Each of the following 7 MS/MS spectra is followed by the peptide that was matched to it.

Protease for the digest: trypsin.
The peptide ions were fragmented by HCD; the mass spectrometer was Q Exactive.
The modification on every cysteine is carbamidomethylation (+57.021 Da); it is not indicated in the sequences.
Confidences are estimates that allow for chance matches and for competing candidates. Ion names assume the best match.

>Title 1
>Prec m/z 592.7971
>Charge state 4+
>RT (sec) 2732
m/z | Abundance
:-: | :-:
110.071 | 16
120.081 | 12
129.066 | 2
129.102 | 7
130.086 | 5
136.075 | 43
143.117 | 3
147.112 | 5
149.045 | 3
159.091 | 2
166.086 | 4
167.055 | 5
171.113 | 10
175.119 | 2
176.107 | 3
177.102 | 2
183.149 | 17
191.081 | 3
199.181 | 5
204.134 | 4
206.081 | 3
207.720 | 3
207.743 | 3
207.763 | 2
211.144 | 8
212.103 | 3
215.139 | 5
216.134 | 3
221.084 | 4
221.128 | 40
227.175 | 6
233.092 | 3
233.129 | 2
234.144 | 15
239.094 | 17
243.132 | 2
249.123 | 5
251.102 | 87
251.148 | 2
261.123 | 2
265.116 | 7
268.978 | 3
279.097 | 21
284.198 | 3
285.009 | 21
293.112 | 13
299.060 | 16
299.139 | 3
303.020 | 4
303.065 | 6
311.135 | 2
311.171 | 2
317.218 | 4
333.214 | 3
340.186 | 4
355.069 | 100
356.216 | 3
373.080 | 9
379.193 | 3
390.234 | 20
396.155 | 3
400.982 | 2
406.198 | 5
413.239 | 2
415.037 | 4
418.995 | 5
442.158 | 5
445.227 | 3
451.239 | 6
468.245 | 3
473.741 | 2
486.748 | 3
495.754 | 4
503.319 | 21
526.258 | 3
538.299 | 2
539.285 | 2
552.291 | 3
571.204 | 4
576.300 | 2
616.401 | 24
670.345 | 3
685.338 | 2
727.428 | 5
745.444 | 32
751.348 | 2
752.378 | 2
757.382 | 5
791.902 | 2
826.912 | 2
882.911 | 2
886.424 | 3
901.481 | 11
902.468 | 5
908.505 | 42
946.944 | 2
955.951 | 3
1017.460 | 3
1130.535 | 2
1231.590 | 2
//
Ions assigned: imm(H) at 110.071; imm(F) at 120.081; y1-H2O at 129.102; y1-NH3 at 130.086; y1 at 147.112; y2 at 204.134; a2 at 221.128; b2 at 249.123; y3 at 317.218; y7 2+ at 379.193; y6 at 670.345; y7 at 757.382; y16 2+ at 826.912; y8 at 886.424; y18-NH3 2+ at 946.944; y9 at 1017.460; y10 at 1130.535; y11 at 1231.590
Match: TFPLEQAAAAHTLMESSEHIGK
Reliability: 0.90
Residues the ladder does not order: T1-F2, P3-Q6, A7-H11, S17-H19

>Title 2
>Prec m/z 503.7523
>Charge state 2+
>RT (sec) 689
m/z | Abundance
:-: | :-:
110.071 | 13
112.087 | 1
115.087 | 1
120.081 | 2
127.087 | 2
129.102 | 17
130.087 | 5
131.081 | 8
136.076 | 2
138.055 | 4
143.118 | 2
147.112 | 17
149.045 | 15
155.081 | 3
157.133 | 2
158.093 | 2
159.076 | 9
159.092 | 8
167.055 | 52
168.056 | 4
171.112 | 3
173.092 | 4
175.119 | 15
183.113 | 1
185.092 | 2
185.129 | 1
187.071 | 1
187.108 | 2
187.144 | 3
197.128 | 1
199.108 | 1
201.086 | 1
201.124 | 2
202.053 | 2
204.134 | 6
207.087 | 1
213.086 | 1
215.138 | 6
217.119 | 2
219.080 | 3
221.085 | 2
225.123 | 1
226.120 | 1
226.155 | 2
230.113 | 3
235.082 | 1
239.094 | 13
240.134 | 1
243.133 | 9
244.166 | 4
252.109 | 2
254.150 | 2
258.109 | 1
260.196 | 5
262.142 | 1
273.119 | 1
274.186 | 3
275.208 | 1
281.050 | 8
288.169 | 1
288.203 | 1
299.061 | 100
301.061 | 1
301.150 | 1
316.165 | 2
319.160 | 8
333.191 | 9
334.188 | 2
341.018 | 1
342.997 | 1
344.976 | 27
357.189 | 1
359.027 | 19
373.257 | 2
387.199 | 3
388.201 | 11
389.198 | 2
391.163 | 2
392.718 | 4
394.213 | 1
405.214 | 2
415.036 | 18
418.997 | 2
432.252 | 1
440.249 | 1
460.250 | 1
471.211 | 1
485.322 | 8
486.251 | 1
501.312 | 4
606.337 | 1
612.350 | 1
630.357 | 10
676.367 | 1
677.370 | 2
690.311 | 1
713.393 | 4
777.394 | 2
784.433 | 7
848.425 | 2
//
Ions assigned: imm(R-NH3) at 112.087; a2 at 131.081; y1-NH3 at 158.093; b2 at 159.076; y1 at 175.119; b3 at 230.113; y2 at 274.186; y3 at 373.257; y6 2+ at 389.198; y4 at 501.312; y5-H2O at 612.350; y5 at 630.357; y6-CH4SO at 713.393; y6 at 777.394; y7-CH4SO at 784.433; y7 at 848.425
Match: SAAM[Oxidation]EQVVR
Reliability: 0.90
Residues the ladder does not order: S1-A2

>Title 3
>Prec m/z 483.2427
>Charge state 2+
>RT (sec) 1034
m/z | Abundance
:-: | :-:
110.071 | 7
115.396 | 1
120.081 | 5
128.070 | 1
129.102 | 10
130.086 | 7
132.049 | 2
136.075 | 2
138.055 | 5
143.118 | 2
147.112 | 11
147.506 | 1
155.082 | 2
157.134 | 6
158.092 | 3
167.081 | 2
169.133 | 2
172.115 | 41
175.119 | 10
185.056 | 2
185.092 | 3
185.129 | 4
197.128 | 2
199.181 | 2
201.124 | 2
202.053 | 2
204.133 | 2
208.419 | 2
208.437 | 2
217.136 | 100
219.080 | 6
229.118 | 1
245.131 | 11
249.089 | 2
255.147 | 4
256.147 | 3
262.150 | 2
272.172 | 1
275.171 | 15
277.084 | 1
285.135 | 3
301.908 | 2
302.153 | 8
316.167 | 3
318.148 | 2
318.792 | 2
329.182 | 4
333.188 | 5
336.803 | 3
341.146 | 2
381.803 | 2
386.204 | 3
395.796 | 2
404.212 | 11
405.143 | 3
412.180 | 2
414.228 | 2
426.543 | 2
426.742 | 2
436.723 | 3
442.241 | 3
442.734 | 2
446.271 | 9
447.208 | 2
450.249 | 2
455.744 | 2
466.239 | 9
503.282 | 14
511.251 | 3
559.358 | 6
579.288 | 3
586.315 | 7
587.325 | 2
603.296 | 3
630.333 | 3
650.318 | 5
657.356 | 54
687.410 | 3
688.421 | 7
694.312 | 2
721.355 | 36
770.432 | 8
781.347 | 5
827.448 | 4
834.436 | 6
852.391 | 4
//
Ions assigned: y1-H2O at 129.102; y1-NH3 at 130.086; y1 at 147.112; int. IA-CO at 157.134; int. IA at 185.129; y2-NH3 at 201.124; a2 at 217.136; int. AM[Oxidation] at 219.080; int. VE at 229.118; b2 at 245.131; y3 at 275.171; b3 at 316.167; int. AM[Oxidation]V at 318.148; y4-H2O at 386.204; y4 at 404.212; y5 at 503.282; y6-CH4SO at 586.315; y6 at 650.318; y7-CH4SO at 657.356; y7 at 721.355; y8 at 834.436
Match: MIAM[Oxidation]VEGAK
Reliability: 0.99
Residues the ladder does not order: G7-A8

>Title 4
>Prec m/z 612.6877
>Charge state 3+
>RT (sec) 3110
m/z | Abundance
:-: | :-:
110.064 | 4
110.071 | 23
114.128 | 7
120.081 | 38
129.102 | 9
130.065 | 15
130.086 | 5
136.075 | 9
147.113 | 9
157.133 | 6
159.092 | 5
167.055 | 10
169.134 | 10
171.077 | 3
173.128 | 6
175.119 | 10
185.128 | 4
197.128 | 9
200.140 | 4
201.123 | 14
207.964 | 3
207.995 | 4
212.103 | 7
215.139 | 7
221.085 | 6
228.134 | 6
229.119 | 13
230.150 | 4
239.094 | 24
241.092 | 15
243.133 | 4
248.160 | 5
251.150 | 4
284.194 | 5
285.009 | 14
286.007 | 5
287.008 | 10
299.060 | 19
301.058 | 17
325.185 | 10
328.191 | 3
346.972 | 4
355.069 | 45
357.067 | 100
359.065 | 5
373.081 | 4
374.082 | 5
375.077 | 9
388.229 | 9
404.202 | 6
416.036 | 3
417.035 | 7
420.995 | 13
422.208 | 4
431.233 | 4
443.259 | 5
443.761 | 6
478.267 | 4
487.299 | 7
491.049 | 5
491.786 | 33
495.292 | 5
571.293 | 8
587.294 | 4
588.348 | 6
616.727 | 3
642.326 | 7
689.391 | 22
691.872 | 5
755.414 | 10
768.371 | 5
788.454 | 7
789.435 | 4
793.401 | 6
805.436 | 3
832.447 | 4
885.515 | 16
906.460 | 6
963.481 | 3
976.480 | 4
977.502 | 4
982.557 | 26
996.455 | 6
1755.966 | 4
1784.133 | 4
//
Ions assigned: a2 at 157.133; y1 at 175.119; b2 at 185.128; b3 at 284.194; int. PNL at 325.185; y4 at 388.229; b4 at 431.233; y9 2+ at 443.259; y5 at 487.299; y10 2+ at 491.786; y6 at 588.348; b6 at 642.326; y7 at 689.391; b7 at 755.414; y8 at 788.454; y9 at 885.515; y10 at 982.557
Match: AIVM[Oxidation]PNLVPPVTTVAAAR
Reliability: 0.99
Residues the ladder does not order: A1-I2, P5-N6

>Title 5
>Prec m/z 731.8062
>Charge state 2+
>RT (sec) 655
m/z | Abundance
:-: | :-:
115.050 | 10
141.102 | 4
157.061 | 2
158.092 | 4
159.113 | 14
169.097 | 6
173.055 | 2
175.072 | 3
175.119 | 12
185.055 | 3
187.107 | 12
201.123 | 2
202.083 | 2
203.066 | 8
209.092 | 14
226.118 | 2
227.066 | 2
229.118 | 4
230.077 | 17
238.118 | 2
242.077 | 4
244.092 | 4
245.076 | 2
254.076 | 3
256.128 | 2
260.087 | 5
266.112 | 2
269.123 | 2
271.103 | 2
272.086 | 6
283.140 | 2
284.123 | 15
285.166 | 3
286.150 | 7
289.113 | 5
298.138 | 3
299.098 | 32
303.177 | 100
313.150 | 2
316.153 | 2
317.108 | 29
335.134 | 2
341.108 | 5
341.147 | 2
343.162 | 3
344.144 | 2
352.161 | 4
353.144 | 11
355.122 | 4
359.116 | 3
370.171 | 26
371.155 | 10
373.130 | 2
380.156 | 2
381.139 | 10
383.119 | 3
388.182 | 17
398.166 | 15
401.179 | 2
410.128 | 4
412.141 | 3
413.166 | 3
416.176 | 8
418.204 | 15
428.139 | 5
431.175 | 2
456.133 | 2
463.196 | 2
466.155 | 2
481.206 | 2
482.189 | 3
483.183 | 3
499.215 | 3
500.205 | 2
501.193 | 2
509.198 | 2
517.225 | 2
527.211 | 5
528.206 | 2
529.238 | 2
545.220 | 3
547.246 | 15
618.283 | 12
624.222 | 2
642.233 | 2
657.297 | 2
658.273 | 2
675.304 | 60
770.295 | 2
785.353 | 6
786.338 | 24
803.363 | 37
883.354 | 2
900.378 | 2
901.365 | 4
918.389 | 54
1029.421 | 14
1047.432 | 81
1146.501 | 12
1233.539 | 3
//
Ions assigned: b2 at 115.050; y1-NH3 at 158.092; int. SV-CO at 159.113; int. SV-H2O at 169.097; int. GD at 173.055; int. DS-CO at 175.072; y1 at 175.119; int. DS-H2O at 185.055; int. SV at 187.107; int. VE-CO at 201.123; a3 at 202.083; int. DS at 203.066; int. ED-H2O at 227.066; int. VE at 229.118; b3 at 230.077; int. GDS-H2O at 242.077; int. DQ at 244.092; int. ED at 245.076; int. GDS at 260.087; y2-H2O at 285.166; y2-NH3 at 286.150; a4 at 289.113; b4-H2O at 299.098; y2 at 303.177; b4 at 317.108; int. VED at 344.144; a5 at 388.182; b5-H2O at 398.166; y3-NH3 at 401.179; b5 at 416.176; y3 at 418.204; int. DSVE at 431.175; a6 at 517.225; b6-H2O at 527.211; y4-H2O at 529.238; b6 at 545.220; y4 at 547.246; y5 at 618.283; b7-H2O at 642.233; y6-H2O at 657.297; y6-NH3 at 658.273; y6 at 675.304; b8-H2O at 770.295; y7-H2O at 785.353; y7-NH3 at 786.338; y7 at 803.363; y8-H2O at 900.378; y8-NH3 at 901.365; y8 at 918.389; y9-H2O at 1029.421; y9 at 1047.432; y10 at 1146.501; y11 at 1233.539
Match: GGDSVEDQGAEDQR
Reliability: 0.99
Residues the ladder does not order: none

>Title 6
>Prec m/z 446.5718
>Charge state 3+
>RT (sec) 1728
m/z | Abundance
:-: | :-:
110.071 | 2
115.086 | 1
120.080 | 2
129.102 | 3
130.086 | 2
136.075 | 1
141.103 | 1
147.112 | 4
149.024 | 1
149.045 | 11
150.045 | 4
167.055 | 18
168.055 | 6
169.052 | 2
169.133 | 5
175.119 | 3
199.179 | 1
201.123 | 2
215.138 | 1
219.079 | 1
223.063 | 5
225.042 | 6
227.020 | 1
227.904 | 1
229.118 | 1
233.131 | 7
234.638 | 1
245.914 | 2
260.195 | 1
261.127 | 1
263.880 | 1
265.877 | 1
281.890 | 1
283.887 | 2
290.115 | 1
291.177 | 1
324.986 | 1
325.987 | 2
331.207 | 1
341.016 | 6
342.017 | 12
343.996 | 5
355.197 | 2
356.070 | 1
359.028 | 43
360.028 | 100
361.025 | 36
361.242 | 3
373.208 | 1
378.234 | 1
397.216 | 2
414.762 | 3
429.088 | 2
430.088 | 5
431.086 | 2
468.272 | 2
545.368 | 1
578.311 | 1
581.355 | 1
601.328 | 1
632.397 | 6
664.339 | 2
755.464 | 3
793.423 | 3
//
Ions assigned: imm(H) at 110.071; a2 at 115.086; y1 at 175.119; y4 2+ at 234.638; b3 at 290.115; y5 2+ at 291.177; y3 at 331.207; y7 2+ at 397.216; y4 at 468.272; y5 at 581.355; y7 at 793.423
Match: AAM[Oxidation]AALPDLHGVR
Reliability: 0.90
Residues the ladder does not order: A1-M3, A4-L6, P7-D8, G11-V12

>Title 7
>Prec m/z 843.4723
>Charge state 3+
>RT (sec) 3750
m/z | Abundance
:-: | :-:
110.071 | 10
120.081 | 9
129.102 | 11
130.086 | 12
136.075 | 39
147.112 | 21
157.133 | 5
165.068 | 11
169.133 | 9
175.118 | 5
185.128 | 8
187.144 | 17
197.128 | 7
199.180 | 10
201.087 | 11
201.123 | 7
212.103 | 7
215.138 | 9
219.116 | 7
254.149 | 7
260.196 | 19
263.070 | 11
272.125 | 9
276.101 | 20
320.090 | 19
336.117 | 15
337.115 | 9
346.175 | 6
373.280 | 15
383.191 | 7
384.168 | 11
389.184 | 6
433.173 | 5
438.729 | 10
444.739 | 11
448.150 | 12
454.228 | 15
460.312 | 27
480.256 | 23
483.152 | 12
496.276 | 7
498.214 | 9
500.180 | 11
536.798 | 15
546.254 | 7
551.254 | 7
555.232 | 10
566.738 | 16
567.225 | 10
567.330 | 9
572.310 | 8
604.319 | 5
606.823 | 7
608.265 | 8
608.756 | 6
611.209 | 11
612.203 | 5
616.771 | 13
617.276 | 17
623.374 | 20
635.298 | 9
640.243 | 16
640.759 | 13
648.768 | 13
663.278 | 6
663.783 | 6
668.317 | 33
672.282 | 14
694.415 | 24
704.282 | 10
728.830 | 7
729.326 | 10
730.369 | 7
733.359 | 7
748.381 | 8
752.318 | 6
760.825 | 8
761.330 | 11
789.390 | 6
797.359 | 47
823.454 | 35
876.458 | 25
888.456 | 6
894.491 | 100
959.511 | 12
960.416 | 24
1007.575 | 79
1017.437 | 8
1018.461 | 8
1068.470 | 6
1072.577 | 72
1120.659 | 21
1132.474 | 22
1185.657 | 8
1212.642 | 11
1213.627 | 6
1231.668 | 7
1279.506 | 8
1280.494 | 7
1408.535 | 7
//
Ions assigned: imm(H) at 110.071; imm(F) at 120.081; y1 at 175.118; y7 2+ at 438.729; b8 2+ at 444.739; b9 2+ at 480.256; b10 2+ at 536.798; b11 2+ at 572.310; b12-H2O 2+ at 606.823; b7 at 789.390; y7 at 876.458; b8 at 888.456; b9 at 959.511; b10 at 1072.577; y10 at 1185.657; b12-H2O at 1212.642; b12-NH3 at 1213.627
Match: HLGQPQQVALASLLPVPEFSQIR
Reliability: 0.90
Residues the ladder does not order: H1-Q7, S12-L13, L14-V16, P17-I22